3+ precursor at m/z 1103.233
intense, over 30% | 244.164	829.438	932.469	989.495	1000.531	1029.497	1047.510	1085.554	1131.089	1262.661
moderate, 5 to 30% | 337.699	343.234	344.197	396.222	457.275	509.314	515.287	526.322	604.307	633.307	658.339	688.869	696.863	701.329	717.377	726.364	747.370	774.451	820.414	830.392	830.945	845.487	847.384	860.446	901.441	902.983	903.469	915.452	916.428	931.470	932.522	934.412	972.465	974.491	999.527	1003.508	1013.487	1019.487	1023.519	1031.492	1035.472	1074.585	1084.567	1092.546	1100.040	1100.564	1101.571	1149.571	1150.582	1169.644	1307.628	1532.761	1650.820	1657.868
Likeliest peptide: TLNEGGFQSIPYPVFPGGAIIGC[+57.0215]SAGFLNVPK
How sure: 0.90
Alternatives: n/a
PTMs: carbamidomethylation on C23
Chemical formula: C153H231N37O43S
Calculated monoisotopic mass: 3306.6747 Da
Share of listed intensity explained: 52%
Backbone bonds with an ion: 15 of 31
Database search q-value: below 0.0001
Precursor neutral mass: 3306.677 Da
Residues the ladder does not order: T1-Q8, P11-Y12, P13-V14, P16-I20, G26-L28, P31-K32
What each peak is: y2 244.164, y3 343.234, y4 457.275, y7 774.451, y8 845.487, y9 932.522, y10 1092.546, y11 1149.571, y12 1262.661, y17 1657.868, y17++ 829.438, y18++ 902.983, y22++ 1131.089, b8 847.384, b9 934.412, b10 1047.510, b12 1307.628, b15 1650.820, b7-H2O 701.329, b9-H2O 916.428, b10-H2O 1029.497, int. PVF 344.197, int. PGGAI 396.222, y11 M+1 1150.582

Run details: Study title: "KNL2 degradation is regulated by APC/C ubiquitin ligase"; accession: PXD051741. Organism(s): Arabidopsis thaliana. Conditions of this sample: extract: IgG bead affinity purification, in-gel tryptic digest. Peptides were produced with trypsin as the protease. MS used: maXis.